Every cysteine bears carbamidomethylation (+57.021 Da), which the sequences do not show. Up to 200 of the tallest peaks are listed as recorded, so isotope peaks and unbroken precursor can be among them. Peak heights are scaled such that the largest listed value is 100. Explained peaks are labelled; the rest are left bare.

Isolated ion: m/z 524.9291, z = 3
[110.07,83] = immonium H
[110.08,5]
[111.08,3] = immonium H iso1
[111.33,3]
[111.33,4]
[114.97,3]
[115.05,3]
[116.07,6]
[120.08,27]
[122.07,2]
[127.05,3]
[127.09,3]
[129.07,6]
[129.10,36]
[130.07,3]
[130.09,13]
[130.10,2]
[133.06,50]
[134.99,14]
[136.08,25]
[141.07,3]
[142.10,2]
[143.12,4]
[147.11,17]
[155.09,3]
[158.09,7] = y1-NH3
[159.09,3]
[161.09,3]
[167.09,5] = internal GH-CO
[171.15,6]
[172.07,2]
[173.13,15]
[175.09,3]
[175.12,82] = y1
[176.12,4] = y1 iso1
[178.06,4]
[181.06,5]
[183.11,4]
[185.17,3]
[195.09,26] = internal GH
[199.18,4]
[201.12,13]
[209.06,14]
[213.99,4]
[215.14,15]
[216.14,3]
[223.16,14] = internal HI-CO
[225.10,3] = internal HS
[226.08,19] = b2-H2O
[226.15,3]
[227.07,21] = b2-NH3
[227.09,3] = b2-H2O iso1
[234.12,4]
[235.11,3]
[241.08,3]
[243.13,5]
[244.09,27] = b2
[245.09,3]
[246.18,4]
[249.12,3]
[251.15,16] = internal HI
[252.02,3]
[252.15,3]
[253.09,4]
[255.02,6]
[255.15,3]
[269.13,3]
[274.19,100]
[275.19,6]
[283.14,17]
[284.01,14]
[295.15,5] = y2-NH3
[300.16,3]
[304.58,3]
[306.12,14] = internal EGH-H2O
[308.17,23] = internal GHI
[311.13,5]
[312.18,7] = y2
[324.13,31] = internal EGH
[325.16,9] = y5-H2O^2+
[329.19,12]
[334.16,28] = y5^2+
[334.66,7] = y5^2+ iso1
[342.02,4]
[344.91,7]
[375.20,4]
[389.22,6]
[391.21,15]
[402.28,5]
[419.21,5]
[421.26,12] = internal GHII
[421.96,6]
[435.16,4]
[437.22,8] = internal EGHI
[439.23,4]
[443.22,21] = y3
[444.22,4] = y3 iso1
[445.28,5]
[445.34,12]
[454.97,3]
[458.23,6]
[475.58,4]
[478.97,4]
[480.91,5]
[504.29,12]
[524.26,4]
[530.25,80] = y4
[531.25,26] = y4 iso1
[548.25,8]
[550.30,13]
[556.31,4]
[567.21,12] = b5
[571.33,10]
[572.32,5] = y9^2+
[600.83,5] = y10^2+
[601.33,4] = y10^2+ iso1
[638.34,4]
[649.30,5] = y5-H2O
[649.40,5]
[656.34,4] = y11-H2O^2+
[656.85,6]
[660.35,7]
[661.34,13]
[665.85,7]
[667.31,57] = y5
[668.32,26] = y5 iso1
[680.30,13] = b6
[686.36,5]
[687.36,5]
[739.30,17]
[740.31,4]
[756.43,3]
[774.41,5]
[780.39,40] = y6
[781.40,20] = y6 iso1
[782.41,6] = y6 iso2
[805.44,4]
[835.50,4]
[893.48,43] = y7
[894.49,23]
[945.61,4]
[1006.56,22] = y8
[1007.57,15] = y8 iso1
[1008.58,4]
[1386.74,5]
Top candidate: DQEGHIILHSMHR, probability 99%
Calculated mass: 1571.7627 Da
Bonds covered: 11 of 12
Organism: Homo sapiens

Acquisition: Organism: Homo sapiens. Fragmentation = HCD.